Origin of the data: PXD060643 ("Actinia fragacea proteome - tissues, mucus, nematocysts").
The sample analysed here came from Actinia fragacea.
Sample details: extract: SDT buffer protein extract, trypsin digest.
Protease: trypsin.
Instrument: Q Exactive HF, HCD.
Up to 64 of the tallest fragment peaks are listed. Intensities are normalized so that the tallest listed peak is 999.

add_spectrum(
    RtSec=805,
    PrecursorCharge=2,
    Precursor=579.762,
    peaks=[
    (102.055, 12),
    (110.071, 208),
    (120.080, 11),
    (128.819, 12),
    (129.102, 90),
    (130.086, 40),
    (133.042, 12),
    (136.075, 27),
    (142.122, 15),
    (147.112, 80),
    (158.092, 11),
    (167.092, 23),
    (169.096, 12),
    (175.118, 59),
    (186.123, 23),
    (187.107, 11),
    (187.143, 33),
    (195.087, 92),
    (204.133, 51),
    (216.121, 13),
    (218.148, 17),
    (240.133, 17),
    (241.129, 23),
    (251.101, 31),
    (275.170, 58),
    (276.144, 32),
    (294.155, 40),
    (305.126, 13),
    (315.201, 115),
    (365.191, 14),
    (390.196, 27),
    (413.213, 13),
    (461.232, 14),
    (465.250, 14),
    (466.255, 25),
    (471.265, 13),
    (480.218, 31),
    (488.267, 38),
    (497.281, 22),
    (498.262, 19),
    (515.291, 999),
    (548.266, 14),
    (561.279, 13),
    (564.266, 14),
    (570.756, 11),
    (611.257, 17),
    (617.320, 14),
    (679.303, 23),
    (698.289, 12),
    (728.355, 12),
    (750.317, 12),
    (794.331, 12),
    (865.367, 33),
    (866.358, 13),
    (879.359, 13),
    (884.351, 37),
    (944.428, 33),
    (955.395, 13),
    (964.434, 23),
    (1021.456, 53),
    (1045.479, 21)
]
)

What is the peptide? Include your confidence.
HGVADMSADAGK
Assignment confidence: 99%
Other possibilities: none

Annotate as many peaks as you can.
147.11 -> y1, 204.13 -> y2, 275.17 -> y3, 390.20 -> y4, 461.23 -> y5, 548.27 -> y6, 679.30 -> y7, 794.33 -> y8, 865.37 -> y9, 964.43 -> y10, 1021.46 -> y11, 195.09 -> b2, 294.16 -> b3, 365.19 -> b4, 480.22 -> b5, 611.26 -> b6, 698.29 -> b7, 884.35 -> b9, 955.40 -> b10, 129.10 -> y1-H2O, 130.09 -> y1-NH3, 186.12 -> y2-H2O, 187.11 -> y2-NH3, 276.14 -> b3-H2O, 167.09 -> a2, 570.76 -> prec-H2O++, 110.07 -> immonium H

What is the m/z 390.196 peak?
That peak, m/z 390.196, is y4: the last 4 residues (DAGK), charge 1+.

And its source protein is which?
Uncharacterized protein LOC116290565 (LOC116290565, A0A6P8HLJ6, Actinia tenebrosa), residues 238 to 249.

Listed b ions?
b2, b3, b4, b5, b6, b7, b9 and b10.